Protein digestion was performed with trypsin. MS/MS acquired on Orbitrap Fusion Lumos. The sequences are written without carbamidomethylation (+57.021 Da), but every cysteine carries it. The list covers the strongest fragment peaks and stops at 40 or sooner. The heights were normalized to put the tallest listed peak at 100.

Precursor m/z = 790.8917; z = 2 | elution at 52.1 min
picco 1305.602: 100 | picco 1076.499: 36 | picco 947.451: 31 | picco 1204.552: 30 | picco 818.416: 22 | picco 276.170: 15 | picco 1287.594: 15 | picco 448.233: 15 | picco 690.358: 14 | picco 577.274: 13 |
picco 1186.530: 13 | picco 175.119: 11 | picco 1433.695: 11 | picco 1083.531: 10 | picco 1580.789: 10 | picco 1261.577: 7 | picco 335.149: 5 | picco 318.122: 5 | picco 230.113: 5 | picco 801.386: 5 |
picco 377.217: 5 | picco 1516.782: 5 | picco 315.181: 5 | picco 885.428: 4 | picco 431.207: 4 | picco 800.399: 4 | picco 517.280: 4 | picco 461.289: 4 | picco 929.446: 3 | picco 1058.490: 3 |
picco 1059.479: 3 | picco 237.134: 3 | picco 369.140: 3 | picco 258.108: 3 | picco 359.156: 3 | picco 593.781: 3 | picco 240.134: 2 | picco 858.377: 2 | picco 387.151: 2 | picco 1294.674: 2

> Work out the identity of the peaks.
175.12 = y1 +R; 335.15 = y2 +C; 448.23 = y3 +L; 577.27 = y4 +E; 690.36 = y5 +L; 818.42 = y6 +Q; 947.45 = y7 +E; 1076.50 = y8 +E; 1204.55 = y9 +Q; 1305.60 = y10 +T; 1433.70 = y11 +K; 276.17 = b2 +FK; 377.22 = b3 +T; 318.12 = y2-NH3; 431.21 = y3-NH3; 800.40 = y6-H2O; 801.39 = y6-NH3; 929.45 = y7-H2O; 1058.49 = y8-H2O; 1059.48 = y8-NH3; 593.78 = y9-H2O²⁺; 1287.59 = y10-H2O; 230.11 = internal TQ; 258.11 = internal QE; 359.16 = internal TQE; 369.14 = internal QEE-H2O; 387.15 = internal QEE

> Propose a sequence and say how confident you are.
FKTQEEQLELCR, probability 0.99

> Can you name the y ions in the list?
y1, y2, y3, y4, y5, y6, y7, y8, y9, y10 and y11.